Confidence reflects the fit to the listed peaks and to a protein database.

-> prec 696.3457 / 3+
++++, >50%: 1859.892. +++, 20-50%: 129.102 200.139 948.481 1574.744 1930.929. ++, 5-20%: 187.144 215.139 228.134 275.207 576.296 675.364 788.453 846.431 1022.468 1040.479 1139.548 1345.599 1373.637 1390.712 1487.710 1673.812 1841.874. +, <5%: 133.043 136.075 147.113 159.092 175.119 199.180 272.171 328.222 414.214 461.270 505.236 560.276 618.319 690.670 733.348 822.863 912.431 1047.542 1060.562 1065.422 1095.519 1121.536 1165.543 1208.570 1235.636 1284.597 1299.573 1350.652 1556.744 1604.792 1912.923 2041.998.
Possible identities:
- [+57.0215]-VAWVSHDSTVC[+57.0215]LVDADKK | moderate
Peak assignments: a1 (129.102), immonium C(cam) (133.043), y1 (147.113), immonium W (159.092), a2 (200.139), b2 (228.134), y2 (275.207), b3 (414.214), y4 (461.270), y5 (576.296), y11++ (618.319), y6 (675.364), prec-NH3+++ (690.670), y7 (788.453), y8 (948.481), b9-H2O (1022.468), b9 (1040.479), y9 (1047.542), b10-H2O (1121.536), b10 (1139.548), y11 (1235.636), b11 (1299.573), y12 (1350.652), y13 (1487.710), y14-H2O (1556.744), y14 (1574.744), y15 (1673.812), y16-H2O (1841.874), y16 (1859.892), y17-H2O (1912.923), y17 (1930.929)

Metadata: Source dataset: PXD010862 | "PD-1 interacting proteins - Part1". The sample originates from Mus musculus. The sample: material: CD4+ effector T cells; extract: Strep-Tactin affinity purification of PD-1 complexes. The protease used was trypsin. Data were collected on Orbitrap Fusion Lumos. Fragment m/z values are singly charged equivalents where a charge could be assigned, and as recorded otherwise.